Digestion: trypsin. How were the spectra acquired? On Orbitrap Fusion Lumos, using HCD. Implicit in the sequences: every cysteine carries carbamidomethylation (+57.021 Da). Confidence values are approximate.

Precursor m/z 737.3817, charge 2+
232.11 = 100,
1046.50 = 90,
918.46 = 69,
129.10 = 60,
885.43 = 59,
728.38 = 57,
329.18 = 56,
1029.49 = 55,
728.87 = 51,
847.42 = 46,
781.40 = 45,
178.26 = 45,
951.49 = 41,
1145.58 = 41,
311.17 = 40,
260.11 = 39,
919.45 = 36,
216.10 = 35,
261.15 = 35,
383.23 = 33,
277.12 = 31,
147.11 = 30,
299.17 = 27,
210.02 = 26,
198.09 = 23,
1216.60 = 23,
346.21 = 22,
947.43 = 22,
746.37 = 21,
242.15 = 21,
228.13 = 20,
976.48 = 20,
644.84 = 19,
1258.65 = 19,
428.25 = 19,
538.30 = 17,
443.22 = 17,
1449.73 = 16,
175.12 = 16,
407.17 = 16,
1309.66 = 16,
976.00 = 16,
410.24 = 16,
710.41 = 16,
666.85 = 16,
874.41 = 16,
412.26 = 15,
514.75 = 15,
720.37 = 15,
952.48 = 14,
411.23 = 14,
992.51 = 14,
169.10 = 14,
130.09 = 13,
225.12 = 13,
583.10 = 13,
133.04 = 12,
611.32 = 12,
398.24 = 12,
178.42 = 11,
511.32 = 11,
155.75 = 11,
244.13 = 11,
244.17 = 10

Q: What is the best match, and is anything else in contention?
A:
1. QSLVQATEENLNK (0.99)

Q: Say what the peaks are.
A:
y1: 147.11
y2: 261.15
y6: 746.37
y7: 847.42
y8: 918.46
y9: 1046.50
y10: 1145.58
y11: 1258.65
b2: 216.10
b3: 329.18
b4: 428.25
y1-H2O: 129.10
y1-NH3: 130.09
y2-NH3: 244.13
y9-NH3: 1029.49
y9-H2O^2: 514.75
b2-H2O: 198.09
b3-H2O: 311.17
b4-H2O: 410.24
b4-NH3: 411.23
b5-H2O: 538.30
b12-H2O: 1309.66
prec-H2O^2: 728.38
prec-NH3^2: 728.87
int(VQ): 228.13
int(VQA): 299.17
int(LVQA): 412.26

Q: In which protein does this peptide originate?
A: Inter alpha-trypsin inhibitor, heavy chain 4 (Itih4, A6X935), residues 324 to 336.

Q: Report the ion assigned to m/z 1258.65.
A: Ion: y11. m/z: 1258.65. Corresponds to the last 11 residues (LVQATEENLNK), charge 1+.

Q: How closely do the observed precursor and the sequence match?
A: From the calculated m/z, 737.3808, an error of +1.2 ppm follows.

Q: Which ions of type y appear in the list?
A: y1, y2, y6, y7, y8, y9, y10 and y11.